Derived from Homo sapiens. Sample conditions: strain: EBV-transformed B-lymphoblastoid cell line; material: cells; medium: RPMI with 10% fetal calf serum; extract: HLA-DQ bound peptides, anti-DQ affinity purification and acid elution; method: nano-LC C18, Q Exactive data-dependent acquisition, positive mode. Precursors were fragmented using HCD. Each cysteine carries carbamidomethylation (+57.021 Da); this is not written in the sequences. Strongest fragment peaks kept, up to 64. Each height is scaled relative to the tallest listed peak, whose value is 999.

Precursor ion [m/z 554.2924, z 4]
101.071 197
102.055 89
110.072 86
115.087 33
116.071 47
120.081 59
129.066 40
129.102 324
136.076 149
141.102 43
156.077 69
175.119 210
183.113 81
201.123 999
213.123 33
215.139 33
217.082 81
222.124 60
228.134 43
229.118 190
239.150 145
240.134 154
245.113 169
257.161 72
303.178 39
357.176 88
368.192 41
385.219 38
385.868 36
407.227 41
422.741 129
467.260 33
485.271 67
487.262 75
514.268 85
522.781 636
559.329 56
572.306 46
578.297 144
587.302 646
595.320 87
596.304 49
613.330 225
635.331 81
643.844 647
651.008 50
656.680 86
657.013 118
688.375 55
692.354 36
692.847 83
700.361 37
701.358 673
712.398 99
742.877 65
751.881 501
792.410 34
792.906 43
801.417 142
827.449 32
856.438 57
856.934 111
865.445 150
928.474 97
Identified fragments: 175.119 -> y1; 303.178 -> y2; 559.329 -> y4; 688.375 -> y5; 422.741 -> y6^2+; 487.262 -> y7^2+; 522.781 -> y8^2+; 587.302 -> y9^2+; 643.844 -> y10^2+; 701.358 -> y11^2+; 751.881 -> y12^2+; 801.417 -> y13^2+; 865.445 -> y14^2+; 229.118 -> b2; 357.176 -> b3; 485.271 -> b4; 613.330 -> b5; 712.398 -> b6; 407.227 -> b7^2+; 928.474 -> b8; 827.449 -> y6-NH3; 514.268 -> y8-NH3^2+; 578.297 -> y9-H2O^2+; 635.331 -> y10-NH3^2+; 692.354 -> y11-H2O^2+; 692.847 -> y11-NH3^2+; 742.877 -> y12-H2O^2+; 792.410 -> y13-H2O^2+; 792.906 -> y13-NH3^2+; 856.438 -> y14-H2O^2+; 856.934 -> y14-NH3^2+; 467.260 -> b4-H2O; 595.320 -> b5-H2O; 596.304 -> b5-NH3; 201.123 -> a2; 217.082 -> TD internal; 228.134 -> QV internal; 257.161 -> QK internal; 385.219 -> QKQ internal; 101.071 -> immonium Q; 102.055 -> immonium E
Call: DLQKQVTDLEAEREQKQR
Certainty: 99%
PTMs: none
Chemical formula: C91H156N30O34
Precursor mass error: +0.2 ppm
Organism: Homo sapiens
Observed mass: 2213.140 Da
Stretches of unproven order: D1-L2, Q15-K16